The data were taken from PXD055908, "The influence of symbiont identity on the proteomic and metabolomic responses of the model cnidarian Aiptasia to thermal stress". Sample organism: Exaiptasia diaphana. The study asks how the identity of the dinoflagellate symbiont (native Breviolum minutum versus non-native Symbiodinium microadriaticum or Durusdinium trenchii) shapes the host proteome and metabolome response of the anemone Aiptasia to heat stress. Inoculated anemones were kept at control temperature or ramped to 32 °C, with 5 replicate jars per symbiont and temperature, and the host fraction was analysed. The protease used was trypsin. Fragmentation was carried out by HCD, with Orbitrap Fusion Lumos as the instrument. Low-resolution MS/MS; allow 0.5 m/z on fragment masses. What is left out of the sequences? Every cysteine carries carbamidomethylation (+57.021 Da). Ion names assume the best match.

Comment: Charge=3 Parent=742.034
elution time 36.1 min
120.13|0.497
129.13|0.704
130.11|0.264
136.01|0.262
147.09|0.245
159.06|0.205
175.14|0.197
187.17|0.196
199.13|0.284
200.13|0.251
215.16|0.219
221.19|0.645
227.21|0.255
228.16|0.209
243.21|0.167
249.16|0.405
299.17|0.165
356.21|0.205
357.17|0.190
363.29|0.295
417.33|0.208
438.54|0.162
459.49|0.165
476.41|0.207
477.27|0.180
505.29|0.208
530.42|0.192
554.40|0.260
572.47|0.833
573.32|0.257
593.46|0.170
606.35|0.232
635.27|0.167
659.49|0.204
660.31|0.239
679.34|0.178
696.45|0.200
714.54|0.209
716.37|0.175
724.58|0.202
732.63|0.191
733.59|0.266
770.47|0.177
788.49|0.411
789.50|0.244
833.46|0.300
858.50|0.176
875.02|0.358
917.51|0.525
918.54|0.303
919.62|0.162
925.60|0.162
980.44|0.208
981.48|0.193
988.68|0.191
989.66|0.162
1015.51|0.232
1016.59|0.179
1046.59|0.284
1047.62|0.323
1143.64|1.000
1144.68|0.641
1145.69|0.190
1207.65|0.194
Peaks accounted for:
ion	m/z
y(1) +K	147.09
y(4) +QVR	530.42
y(5) +E	659.49
y(6) +E	788.49
y(7) +E	917.51
y(7)²⁺	459.49
y(8) +E	1046.59
y(9) +P	1143.64
y(9)²⁺	572.47
y(11)²⁺ +FT	696.45
y(14)²⁺ +KND	875.02
y(16)²⁺ +NI	988.68
b(2) +TF	249.16
b(3) +N	363.29
b(4) +I	476.41
b(7) +KND	833.46
b(7)²⁺	417.33
b(8) +F	980.44
y(1)-H2O	129.13
y(6)-H2O	770.47
a(2)	221.19
imm(F)	120.13
y(6) isotope	789.50
y(7) isotope	918.54
y(9) isotope	1144.68
First choice: TFNIKNDFTPEEEEQVRK (confidence 99%)
Modified residues: none
Molecular formula: C97H150N26O34
Monoisotopic mass: 2223.0808 Da
Explained intensity: 54%
Order not shown by the fragments: T1-F2, K5-D7, Q15-R17